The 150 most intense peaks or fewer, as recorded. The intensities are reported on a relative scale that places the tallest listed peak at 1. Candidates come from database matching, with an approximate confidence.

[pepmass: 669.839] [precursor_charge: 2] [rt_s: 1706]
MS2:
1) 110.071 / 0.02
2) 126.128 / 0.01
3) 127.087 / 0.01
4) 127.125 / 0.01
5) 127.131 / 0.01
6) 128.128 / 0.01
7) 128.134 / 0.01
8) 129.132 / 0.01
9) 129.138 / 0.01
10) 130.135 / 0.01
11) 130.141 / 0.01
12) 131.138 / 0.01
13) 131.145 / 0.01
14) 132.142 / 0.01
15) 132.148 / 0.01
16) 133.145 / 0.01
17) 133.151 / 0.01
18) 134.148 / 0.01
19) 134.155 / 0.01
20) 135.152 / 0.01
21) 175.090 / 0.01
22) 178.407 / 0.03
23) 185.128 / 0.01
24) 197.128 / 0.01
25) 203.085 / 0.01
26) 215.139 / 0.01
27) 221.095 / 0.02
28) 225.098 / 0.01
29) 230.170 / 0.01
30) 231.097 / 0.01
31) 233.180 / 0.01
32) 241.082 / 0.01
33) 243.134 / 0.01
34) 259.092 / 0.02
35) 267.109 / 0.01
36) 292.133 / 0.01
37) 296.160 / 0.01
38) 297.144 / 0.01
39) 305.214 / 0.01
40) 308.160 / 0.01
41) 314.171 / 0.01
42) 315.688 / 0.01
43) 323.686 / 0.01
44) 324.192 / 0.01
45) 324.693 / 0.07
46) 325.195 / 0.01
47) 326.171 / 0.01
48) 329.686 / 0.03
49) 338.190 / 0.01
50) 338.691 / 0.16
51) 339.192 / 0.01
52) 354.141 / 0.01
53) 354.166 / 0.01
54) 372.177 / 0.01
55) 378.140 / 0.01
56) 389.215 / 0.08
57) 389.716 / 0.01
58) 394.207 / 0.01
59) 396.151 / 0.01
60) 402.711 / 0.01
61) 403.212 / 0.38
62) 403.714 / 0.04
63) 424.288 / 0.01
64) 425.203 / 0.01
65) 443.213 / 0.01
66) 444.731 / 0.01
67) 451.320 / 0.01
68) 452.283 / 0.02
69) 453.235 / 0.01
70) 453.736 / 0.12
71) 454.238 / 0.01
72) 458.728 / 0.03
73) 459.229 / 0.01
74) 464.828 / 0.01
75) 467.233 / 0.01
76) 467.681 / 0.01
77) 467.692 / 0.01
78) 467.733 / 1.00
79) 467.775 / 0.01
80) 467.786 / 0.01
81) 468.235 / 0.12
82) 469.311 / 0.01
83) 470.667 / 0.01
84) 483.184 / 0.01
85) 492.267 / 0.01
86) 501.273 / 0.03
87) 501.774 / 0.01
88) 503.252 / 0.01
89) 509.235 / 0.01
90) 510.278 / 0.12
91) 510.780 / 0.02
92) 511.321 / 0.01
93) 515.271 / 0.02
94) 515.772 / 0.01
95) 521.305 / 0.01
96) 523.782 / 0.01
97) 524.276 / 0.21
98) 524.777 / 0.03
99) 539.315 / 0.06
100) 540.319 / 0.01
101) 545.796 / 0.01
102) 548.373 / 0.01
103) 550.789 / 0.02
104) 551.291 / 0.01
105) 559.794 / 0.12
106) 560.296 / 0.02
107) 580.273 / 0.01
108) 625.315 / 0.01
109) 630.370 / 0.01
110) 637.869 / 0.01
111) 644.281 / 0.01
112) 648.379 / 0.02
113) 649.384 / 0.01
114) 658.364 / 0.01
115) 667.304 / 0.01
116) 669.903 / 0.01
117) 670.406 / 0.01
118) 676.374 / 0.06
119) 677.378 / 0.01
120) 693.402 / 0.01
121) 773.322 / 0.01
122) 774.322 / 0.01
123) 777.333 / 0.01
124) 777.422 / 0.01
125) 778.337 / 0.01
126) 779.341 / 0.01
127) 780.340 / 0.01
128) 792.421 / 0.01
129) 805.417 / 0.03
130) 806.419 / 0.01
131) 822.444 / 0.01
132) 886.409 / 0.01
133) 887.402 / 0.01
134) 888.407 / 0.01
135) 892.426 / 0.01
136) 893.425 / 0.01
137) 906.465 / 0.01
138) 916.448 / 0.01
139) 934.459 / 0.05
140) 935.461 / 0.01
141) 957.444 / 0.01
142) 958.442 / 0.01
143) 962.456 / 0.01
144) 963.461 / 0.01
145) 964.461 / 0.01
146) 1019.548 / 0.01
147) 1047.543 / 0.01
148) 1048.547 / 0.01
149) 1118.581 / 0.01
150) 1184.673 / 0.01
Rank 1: [TMTpro]-FSHEEIAMA
ID confidence: firm, 99%
Mods: a TMTpro tag on the N-terminus; Molecular formula: C53[13C]7H92N12[15N]2O18S; Monoisotopic mass: 1337.6610 Da; Matched intensity: 75%; Bonds covered: 8 of 8; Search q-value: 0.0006; Protein match: Fructose-bisphosphate aldolase A (ALDOA, P04075); Organism: Homo sapiens; Measured neutral mass: 1337.663 Da
Fragment ions: 110.07 is imm. H, 126.13 is reporter ion, 127.13 is reporter ion, 127.13 is reporter ion, 128.13 is reporter ion, 128.13 is reporter ion, 129.13 is reporter ion, 129.14 is reporter ion, 130.14 is reporter ion, 130.14 is reporter ion, 131.14 is reporter ion, 131.15 is reporter ion, 132.14 is reporter ion, 132.15 is reporter ion, 133.15 is reporter ion, 133.15 is reporter ion, 134.15 is reporter ion, 134.16 is reporter ion, 135.15 is reporter ion, 185.13 is IA internal, 203.09 is y2-H2O, 215.14 is EI-CO internal, 221.10 is y2, 225.10 is SH internal, 231.10 is EE-CO internal, 241.08 is EE-H2O internal, 243.13 is EI internal, 259.09 is EE internal, 267.11 is HE internal, 292.13 is y3, 296.16 is EIA-H2O internal, 305.21 is tag ion, 314.17 is EIA internal, 354.14 is SHE internal, 354.17 is EEI-H2O internal, 372.18 is EEI internal, 378.14 is HEE-H2O internal, 394.21 is b4-H2O²⁺, 396.15 is HEE internal, 403.21 is b4²⁺, 403.71 is b4²⁺ 13C, 424.29 is a1, 443.21 is EEIA internal, 452.28 is b1, 458.73 is b5-H2O²⁺, 459.23 is b5-H2O²⁺ 13C, 467.73 is b5²⁺, 468.24 is b5²⁺ 13C, 483.18 is SHEE internal, 509.24 is HEEI internal, 511.32 is a2, 515.27 is b6-H2O²⁺, 515.77 is b6-H2O²⁺ 13C, 521.31 is b2-H2O, 524.28 is b6²⁺, 524.78 is b6²⁺ 13C, 539.32 is b2, 540.32 is b2 13C, 550.79 is b7-H2O²⁺, 551.29 is b7-H2O²⁺ 13C, 559.79 is b7²⁺, 560.30 is b7²⁺ 13C, 625.32 is b8²⁺, 648.38 is a3, 649.38 is a3 13C, 658.36 is b3-H2O, 676.37 is b3, 677.38 is b3 13C, 777.42 is a4, 805.42 is b4, 806.42 is b4 13C, 906.47 is a5, 916.45 is b5-H2O, 934.46 is b5, 935.46 is b5 13C, 1019.55 is a6, 1047.54 is b6, 1048.55 is b6 13C, 1118.58 is b7

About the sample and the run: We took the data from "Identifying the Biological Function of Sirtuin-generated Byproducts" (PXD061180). Origin (species): Homo sapiens. HCT116 NP-40 lysates treated 30 min with 1 mM metabolite or water, heated 48-58 °C, soluble fraction pooled, SP3 trypsin/LysC digestion, TMTpro labelling, basic RP fractionation (12 fractions), nanoLC-MS/MS on Orbitrap Fusion Lumos, HCD MS2. Digestion: trypsin. The measurements used Orbitrap Fusion Lumos as the mass spectrometer and HCD for fragmentation.